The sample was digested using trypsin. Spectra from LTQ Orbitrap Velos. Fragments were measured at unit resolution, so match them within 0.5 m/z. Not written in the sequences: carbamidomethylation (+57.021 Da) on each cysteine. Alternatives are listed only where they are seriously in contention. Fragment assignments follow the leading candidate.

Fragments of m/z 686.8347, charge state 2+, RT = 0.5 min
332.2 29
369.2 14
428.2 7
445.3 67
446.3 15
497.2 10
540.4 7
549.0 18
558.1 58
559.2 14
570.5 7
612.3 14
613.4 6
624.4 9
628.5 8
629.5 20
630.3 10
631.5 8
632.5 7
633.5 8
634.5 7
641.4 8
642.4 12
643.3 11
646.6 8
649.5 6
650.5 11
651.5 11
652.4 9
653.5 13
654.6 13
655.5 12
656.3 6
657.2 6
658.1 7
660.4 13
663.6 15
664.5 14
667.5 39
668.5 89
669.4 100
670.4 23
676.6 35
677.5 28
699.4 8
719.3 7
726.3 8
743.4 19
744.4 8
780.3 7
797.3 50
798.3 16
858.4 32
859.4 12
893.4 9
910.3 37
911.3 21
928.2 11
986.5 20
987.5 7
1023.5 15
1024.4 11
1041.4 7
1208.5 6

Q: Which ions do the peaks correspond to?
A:
- y(4), 445.3
- y(10)²⁺, 558.1
- b(7)-H2O, 797.3
- y(8), 858.4
- y(3), 332.2
- y(6), 629.5
- y(9), 986.5
- y(7), 743.4
- b(9)-H2O, 1023.5
- y(4) M+1, 446.3
- b(5)-H2O, 612.3
- b(3)-H2O, 369.2
- y(8) M+1, 859.4
- b(4)-H2O, 497.2
- y(7) M+1, 744.4
- b(6)-H2O, 726.3
- y(5)-H2O, 540.4
- y(4)-NH3, 428.2
- b(9), 1041.4
- y(9) M+1, 987.5
- b(5)-H2O M+1, 613.4
- b(11)-H2O, 1208.5

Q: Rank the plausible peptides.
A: EEQQDNAILNAK, 0.99

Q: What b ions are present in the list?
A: b9.

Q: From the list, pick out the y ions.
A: y3, y4, y6, y7, y8, y9 and y10.

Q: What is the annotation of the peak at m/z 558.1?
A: That peak, m/z 558.1, is y(10)²⁺: the last 10 residues (QQDNAILNAK), charge 2+.